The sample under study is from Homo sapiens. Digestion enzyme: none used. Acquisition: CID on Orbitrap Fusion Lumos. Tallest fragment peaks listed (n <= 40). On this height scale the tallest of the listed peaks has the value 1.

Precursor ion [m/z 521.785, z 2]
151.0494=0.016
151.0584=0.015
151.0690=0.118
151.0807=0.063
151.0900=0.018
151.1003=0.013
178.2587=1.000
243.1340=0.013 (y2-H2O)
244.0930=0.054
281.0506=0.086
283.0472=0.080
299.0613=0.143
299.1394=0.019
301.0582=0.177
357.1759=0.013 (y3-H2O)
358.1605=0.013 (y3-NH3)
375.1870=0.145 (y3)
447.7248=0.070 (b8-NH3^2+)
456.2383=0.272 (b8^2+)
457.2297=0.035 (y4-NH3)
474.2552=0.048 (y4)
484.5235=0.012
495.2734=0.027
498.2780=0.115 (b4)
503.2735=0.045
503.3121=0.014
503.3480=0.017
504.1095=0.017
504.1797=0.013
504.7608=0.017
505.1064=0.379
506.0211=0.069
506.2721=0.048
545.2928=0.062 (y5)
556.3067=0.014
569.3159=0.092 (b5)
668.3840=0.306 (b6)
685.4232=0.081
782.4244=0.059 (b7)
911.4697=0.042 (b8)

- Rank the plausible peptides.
  RQNVAVNEL
How sure: high, 99%

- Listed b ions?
  b4, b5, b6, b7 and b8.

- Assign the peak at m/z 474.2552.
  m/z 474.2552 is assigned as y4, that is, the last 4 residues (VNEL), charge 1+.

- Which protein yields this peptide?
  Zyxin (ZYX, Q15942), residues 375 to 383.